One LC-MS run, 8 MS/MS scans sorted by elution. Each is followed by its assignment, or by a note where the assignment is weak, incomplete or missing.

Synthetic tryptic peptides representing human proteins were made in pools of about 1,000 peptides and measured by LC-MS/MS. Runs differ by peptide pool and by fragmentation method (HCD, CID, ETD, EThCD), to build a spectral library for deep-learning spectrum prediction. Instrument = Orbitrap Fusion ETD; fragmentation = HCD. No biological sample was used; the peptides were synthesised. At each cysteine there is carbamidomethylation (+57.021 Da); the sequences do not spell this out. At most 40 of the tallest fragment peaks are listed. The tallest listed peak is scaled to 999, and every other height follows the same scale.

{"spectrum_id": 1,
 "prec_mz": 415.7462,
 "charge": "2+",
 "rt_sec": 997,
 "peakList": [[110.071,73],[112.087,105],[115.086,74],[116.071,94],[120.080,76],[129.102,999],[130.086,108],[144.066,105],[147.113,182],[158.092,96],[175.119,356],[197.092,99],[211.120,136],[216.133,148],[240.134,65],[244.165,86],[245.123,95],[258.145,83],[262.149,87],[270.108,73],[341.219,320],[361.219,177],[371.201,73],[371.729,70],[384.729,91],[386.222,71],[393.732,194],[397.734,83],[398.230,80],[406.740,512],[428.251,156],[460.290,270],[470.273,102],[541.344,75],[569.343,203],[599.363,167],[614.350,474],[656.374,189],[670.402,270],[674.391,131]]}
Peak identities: 129.102 y1-18, 130.086 y1-17, 147.113 y1, 216.133 b2, 244.165 y2, 341.219 y3, 371.729 y7^2, 428.251 y4, 614.350 y6
Sequence: SKSVSPPK picked at isotope +1
Est. probability: 98%
Alternative assignments: none in contention
Share of listed intensity explained: 37%
Bond coverage: 6 of 7
Precursor neutral mass: 829.478 Da (M+1 peak)

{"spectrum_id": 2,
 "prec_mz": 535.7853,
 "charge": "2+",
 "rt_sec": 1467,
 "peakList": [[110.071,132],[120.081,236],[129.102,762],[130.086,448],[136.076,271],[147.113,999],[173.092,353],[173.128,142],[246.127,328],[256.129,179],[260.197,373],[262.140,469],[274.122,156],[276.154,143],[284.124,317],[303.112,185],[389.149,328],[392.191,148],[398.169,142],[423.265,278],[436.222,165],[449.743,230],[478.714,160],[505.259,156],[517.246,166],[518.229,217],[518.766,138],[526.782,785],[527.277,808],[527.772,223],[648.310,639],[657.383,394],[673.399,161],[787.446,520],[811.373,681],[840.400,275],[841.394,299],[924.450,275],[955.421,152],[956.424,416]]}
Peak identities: 110.071 Imm-H, 129.102 y1-18, 130.086 y1-17, 136.076 Imm-Y, 147.113 y1, 256.129 a2, 260.197 y2, 284.124 b2, 398.169 b3, 449.743 y7-17^2, 526.782 prec-18^2, 648.310 b5, 673.399 y5, 787.446 y6, 811.373 b6, 924.450 b7
Sequence: [Delta:H(2)C(2)]-EQNHLYLK
Est. probability: 85%
Alternative assignments: other [15%]
Share of listed intensity explained: 52%
Bond coverage: 5 of 7
Precursor neutral mass: 1069.556 Da

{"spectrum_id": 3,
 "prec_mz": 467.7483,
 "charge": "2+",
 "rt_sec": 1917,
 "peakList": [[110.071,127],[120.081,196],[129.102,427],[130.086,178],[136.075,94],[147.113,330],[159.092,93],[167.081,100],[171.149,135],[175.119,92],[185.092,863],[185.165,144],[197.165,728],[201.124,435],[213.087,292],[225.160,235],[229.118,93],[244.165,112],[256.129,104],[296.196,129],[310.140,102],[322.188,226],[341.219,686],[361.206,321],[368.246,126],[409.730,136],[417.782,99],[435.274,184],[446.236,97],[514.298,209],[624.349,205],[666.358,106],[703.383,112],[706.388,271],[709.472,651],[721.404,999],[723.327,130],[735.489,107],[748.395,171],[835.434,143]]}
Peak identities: 129.102 y1-18, 130.086 y1-17, 147.113 y1, 159.092 Imm-W, 185.092 a2, 213.087 b2, 244.165 y2, 310.140 b3, 341.219 y3, 361.206 y6^2, 409.730 y7^2, 624.349 y5, 721.404 y6
Sequence: DPPPWPPK picked at isotope +1
Est. probability: 99%
Alternative assignments: none in contention
Share of listed intensity explained: 47%
Bond coverage: 6 of 7
Precursor neutral mass: 933.482 Da (M+1 peak)

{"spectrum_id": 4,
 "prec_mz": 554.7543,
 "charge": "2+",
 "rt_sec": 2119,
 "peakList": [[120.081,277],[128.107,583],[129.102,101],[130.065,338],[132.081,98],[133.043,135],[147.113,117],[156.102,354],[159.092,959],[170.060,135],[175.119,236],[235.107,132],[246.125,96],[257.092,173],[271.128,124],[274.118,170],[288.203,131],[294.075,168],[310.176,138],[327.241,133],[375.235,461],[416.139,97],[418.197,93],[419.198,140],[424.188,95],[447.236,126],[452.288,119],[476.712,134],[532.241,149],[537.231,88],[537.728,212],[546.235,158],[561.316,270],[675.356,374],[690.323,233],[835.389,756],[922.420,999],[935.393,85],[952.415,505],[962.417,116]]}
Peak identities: 133.043 Imm-C(cam), 159.092 Imm-W, 175.119 y1, 246.125 a2, 274.118 b2, 288.203 y2, 375.235 y3, 416.139 b3-18, 418.197 y6^2, 546.235 prec-17^2, 561.316 y4, 675.356 y5, 835.389 y6, 922.420 y7
Sequence: WSCNWSLR
Est. probability: 99%
Alternative assignments: none in contention
Share of listed intensity explained: 50%
Bond coverage: 7 of 7
Precursor neutral mass: 1107.494 Da

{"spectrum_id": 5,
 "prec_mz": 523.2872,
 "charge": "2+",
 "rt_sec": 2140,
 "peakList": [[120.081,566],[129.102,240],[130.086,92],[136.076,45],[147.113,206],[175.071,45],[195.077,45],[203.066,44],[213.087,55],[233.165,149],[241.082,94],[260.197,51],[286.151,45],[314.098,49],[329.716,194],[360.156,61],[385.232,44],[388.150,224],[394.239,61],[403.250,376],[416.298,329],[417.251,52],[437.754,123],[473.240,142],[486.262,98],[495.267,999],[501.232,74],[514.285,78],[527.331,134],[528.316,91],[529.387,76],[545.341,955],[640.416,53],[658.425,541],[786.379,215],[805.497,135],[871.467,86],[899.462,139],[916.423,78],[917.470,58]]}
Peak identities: 120.081 Imm-F, 129.102 y1-18, 130.086 y1-17, 147.113 y1, 213.087 a2, 241.082 b2, 260.197 y2, 286.151 int ER, 329.716 y5^2, 360.156 a3, 388.150 b3, 403.250 y6^2, 416.298 y3, 473.240 a4, 501.232 b4, 514.285 prec-18^2, 527.331 y4-18, 528.316 y4-17, 545.341 y4, 640.416 y5-18, 658.425 y5, 786.379 b6, 805.497 y6, 871.467 a7, 899.462 b7
Sequence: E[Dehydrated]EFIERIK
Est. probability: 45%
Alternative assignments: EE[Dehydrated]FIERIK [45%]
The doubt is over which residue is modified.
Precursor neutral mass: 1044.560 Da

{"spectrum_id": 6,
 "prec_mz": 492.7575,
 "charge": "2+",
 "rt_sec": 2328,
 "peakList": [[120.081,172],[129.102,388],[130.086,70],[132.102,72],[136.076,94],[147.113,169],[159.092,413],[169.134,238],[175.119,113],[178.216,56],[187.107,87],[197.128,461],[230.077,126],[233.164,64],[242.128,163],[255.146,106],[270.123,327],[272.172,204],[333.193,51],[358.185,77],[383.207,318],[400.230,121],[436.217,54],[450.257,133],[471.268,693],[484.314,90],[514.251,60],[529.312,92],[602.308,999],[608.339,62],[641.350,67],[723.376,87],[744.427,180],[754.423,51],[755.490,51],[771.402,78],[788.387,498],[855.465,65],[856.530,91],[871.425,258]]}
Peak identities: none made
Sequence: none found
Precursor neutral mass: 983.500 Da

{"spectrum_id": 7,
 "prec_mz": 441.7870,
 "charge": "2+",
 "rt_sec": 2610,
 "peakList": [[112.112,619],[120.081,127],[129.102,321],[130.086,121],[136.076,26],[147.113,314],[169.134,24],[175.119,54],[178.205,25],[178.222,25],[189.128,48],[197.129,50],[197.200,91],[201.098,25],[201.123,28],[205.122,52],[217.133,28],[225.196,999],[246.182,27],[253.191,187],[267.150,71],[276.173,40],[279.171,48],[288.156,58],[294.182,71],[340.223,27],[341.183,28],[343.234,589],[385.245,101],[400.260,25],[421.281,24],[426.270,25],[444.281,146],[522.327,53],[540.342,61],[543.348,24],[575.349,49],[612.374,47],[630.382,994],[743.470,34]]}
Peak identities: 112.112 a1, 129.102 y1-18, 130.086 y1-17, 147.113 y1, 169.134 int PV-28, 197.129 int PV, 201.123 int IS, 225.196 a2, 246.182 y2, 253.191 b2, 288.156 int SVT, 340.223 b3, 343.234 y3, 421.281 b4-18, 426.270 y4-18, 444.281 y4, 522.327 b5-18, 540.342 b5, 543.348 y5, 612.374 y6-18, 630.382 y6, 743.470 y7
Sequence: [Delta:H(2)C(2)]-IISVTPVK
Est. probability: 85%
Alternative assignments: other [15%]
Share of listed intensity explained: 84%
Bond coverage: 7 of 7
Precursor neutral mass: 881.559 Da

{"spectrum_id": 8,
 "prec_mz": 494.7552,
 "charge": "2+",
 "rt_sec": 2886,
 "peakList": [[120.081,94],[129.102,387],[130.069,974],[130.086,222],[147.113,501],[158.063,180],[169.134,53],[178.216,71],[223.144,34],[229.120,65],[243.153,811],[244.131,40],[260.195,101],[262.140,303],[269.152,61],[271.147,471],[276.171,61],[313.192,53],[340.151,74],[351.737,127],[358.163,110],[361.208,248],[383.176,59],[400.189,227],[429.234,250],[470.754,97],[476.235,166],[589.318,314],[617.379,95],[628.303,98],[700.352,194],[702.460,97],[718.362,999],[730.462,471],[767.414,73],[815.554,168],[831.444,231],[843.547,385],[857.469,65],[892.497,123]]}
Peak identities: 129.102 y1-18, 130.069 a1, 130.086 y1-17, 147.113 y1, 158.063 b1, 229.120 int LD, 243.153 a2, 244.131 y2-18, 262.140 y2, 271.147 b2, 340.151 int ELD-18, 358.163 int ELD, 361.208 y3, 400.189 b3, 476.235 y4, 589.318 y5, 628.303 b5, 700.352 y6-18, 718.362 y6, 831.444 y7
Sequence: [Delta:H(2)C(2)]-MLELDVDK
Est. probability: 85%
Alternative assignments: other [15%]
Share of listed intensity explained: 72%
Bond coverage: 7 of 7
Precursor neutral mass: 987.496 Da